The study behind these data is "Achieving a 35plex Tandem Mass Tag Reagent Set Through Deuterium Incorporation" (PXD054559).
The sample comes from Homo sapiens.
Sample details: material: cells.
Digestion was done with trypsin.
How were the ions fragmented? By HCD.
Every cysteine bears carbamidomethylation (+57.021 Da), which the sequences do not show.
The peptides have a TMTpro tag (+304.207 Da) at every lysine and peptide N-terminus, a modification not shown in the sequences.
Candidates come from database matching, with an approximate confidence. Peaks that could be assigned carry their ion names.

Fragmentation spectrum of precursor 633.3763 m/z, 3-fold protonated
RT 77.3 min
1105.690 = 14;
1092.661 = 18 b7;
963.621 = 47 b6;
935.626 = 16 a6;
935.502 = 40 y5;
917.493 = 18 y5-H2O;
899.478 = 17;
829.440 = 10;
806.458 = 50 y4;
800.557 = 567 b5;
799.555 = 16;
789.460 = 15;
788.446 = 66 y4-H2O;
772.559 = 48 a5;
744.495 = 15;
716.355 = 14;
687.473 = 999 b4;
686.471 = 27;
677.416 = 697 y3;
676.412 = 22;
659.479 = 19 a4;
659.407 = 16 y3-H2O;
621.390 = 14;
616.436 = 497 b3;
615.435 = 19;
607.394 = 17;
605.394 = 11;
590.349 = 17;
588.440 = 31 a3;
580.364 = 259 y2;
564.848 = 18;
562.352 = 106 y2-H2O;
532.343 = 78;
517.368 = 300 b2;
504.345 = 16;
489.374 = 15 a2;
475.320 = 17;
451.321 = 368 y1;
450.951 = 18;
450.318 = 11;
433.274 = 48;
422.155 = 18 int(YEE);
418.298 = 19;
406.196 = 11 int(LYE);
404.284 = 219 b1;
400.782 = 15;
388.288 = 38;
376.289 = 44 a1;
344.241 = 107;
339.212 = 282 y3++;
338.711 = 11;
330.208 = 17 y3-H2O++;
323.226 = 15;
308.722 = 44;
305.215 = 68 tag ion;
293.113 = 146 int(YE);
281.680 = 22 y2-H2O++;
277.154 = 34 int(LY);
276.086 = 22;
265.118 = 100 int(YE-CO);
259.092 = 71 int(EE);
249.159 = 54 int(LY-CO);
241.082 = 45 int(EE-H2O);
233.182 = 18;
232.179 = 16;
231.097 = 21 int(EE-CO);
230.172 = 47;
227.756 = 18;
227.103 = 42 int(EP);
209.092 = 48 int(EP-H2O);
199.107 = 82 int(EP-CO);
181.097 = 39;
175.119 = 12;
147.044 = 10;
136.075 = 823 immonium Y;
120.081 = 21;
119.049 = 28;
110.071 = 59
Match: VLVALYEEPEK (confident, 99%)
Mods: only the fixed ones
Share of listed intensity explained: 87%
Bond coverage: 10 of 10
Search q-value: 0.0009
Organism: Homo sapiens
Neutral mass: 1897.107 Da
Residues whose order the peaks leave open: none